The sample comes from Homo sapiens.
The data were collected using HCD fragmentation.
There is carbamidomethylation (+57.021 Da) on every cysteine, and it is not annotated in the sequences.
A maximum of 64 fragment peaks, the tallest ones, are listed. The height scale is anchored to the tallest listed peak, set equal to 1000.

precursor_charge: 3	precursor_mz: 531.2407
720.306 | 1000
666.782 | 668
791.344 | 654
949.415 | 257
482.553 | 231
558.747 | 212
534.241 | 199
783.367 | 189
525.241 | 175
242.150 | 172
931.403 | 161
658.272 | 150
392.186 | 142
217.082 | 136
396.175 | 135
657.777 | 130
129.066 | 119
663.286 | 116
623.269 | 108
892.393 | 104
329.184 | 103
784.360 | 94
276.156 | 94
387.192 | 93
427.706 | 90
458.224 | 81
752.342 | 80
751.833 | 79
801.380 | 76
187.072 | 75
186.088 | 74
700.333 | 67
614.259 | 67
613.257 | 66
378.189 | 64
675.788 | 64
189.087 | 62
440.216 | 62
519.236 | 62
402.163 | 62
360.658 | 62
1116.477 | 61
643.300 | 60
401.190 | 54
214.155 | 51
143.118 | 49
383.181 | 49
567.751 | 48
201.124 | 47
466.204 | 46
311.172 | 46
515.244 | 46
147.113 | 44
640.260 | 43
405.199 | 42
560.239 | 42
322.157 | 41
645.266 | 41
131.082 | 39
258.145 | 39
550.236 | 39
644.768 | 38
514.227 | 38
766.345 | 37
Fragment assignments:
y1+: 147.11
y2+: 276.16
y3+: 405.20
y4+: 534.24
y5+: 663.29
y6+: 720.31
y6++: 360.66
y7+: 791.34
y7++: 396.18
y8+: 892.39
y9+: 949.42
y11++: 567.75
y13++: 675.79
b2+: 129.07
b3+: 242.15
b4+: 329.18
b5+: 458.22
b6+: 515.24
b7+: 643.30
b8+: 700.33
b9+: 801.38
y2-H2O+: 258.15
y3-H2O+: 387.19
y9-H2O+: 931.40
y9-H2O++: 466.20
y11-H2O+: 1116.48
y11-H2O++: 558.75
y12-H2O++: 623.27
y13-H2O++: 666.78
y15-H2O++: 751.83
b4-H2O+: 311.17
b5-H2O+: 440.22
b9-H2O+: 783.37
a3+: 214.16
precursor-H2O+++: 525.24
int GQ: 186.09
int EG: 187.07
int SE-CO: 189.09
int IS: 201.12
int SE: 217.08
int SEGQ: 402.16
Peptide call: AGISEGQGTAGEEEEK [high, 99%]
Mods: none; Formula: C63H102N18O30; Calculated mass: 1590.7009 Da; Precursor mass error: -0.4 ppm; Taxon: Homo sapiens; Order not fixed by the main ion series: A1-G2